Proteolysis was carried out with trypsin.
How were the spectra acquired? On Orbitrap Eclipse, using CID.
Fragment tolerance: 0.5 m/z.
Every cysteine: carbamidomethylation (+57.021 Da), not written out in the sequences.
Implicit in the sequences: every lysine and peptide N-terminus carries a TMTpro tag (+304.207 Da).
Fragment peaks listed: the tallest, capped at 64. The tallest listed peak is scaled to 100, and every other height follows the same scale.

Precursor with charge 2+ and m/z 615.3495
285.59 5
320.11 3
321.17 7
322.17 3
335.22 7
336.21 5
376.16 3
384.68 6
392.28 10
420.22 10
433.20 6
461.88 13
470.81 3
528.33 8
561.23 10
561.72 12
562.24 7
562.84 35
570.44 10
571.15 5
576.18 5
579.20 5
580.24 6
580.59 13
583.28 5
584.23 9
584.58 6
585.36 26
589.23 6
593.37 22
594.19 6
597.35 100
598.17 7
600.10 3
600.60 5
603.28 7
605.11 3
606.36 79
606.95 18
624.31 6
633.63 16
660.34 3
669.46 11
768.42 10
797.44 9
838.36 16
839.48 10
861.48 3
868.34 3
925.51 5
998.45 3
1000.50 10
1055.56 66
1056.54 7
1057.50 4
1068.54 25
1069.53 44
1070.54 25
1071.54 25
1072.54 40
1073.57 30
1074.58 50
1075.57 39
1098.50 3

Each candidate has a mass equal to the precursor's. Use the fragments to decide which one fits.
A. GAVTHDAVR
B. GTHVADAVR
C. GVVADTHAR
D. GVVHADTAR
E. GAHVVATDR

Answer: E (GAHVVATDR). Ion matches (b and y): 7 for A, 5 for B, 4 for C, 7 for D and 16 for E.

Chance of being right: 0.99
Explained peaks: 561.23 = y5 | 660.34 = y6 | 797.44 = y7 | 868.34 = y8 | 433.20 = b2 | 570.44 = b3 | 669.46 = b4 | 768.42 = b5 | 420.22 = b6(2+) | 1055.56 = b8 | 528.33 = b8(2+) | 606.36 = parent-H2O(2+) | 1056.54 = b8 iso1